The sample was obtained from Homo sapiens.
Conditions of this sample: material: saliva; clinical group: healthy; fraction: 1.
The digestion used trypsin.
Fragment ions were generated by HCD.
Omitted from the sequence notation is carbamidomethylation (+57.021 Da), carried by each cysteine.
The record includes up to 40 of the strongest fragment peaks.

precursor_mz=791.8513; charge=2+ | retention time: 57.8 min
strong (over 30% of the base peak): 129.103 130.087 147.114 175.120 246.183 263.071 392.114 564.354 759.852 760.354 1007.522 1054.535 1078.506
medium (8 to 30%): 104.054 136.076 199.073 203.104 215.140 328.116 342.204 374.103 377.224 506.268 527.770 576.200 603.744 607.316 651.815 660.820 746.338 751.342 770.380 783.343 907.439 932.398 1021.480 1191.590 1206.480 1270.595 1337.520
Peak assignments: 392.114 = b3; 263.071 = b2; 147.114 = y1; 1078.506 = y9; 760.354 = precursor-CH4SO++ M+1; 759.852 = precursor-CH4SO++; 130.087 = y1-NH3; 129.103 = y1-H2O; 246.183 = y2; 1191.590 = y10; 907.439 = y7; 328.116 = b3-CH4SO; 770.380 = y6; 607.316 = y5; 377.224 = y3; 104.054 = immonium M; 1337.520 = b11; 199.073 = b2-CH4SO; 1206.480 = b10; 660.820 = y11++; 136.076 = immonium Y; 603.744 = b10++; 1021.480 = y8; 651.815 = y11-H2O++; 783.343 = precursor-NH3++; 506.268 = y4; 374.103 = b3-H2O
Peptide call: M(ox)DEIGNHYTEMVK [0.99]
Modifications: oxidation on M1 | Elemental formula: C66H103N17O24S2 | Theoretical neutral mass: 1581.6803 Da | Explained intensity: 74% | Source protein: Protein POF1B (POF1B, Q8WVV4) | Location: 453-465 | Neutral mass: 1581.688 Da | Residues the ladder does not order: M1-D2